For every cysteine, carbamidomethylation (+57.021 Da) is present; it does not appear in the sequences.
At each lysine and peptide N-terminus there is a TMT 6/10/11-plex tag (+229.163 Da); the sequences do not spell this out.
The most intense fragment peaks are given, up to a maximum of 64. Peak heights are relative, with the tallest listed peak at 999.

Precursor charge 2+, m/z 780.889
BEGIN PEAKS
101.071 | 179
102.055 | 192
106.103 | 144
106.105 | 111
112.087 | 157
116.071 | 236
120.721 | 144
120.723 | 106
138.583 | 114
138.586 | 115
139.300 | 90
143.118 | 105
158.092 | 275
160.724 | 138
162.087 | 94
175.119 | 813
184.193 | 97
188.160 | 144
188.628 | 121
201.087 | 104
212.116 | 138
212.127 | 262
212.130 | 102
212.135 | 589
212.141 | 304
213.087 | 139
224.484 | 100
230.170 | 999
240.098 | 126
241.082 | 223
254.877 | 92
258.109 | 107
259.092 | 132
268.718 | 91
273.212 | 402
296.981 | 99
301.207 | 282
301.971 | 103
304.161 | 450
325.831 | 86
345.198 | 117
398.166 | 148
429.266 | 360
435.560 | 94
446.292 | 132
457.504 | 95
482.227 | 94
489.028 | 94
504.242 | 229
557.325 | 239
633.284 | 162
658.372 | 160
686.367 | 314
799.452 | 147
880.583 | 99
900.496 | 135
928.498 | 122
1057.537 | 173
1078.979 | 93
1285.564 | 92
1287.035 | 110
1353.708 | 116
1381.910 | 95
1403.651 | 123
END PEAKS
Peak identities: 101.071 [Imm-Q]; 102.055 [Imm-E]; 112.087 [Imm-R-NH3]; 158.092 [y(1)-NH3]; 175.119 [y(1)]; 230.170 [whole tag]; 273.212 [a(1)]; 301.207 [b(1)]; 304.161 [y(2)]; 429.266 [b(2)]; 504.242 [y(4)]; 557.325 [b(3)]; 633.284 [y(5)]; 658.372 [a(4)]; 686.367 [b(4)]; 799.452 [b(5)]; 900.496 [a(6)]; 928.498 [b(6)]; 1057.537 [b(7)]
Candidates, best first:
  AQQELEEAEER (0.99)
Mods: only the fixed ones | Elemental formula: C61[13C]4H106N17[15N]O26 | Calculated monoisotopic mass: 1559.7630 Da | Explained intensity: 49% | Backbone bonds with an ion: 9 of 10 | Precursor neutral mass: 1559.763 Da | Order not fixed by the main ion series: A8-E9

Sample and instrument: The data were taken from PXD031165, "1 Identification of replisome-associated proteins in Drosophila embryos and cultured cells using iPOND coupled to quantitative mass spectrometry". The biological source of the sample is Drosophila melanogaster. Digestion enzyme: trypsin. Ion dissociation was performed by HCD.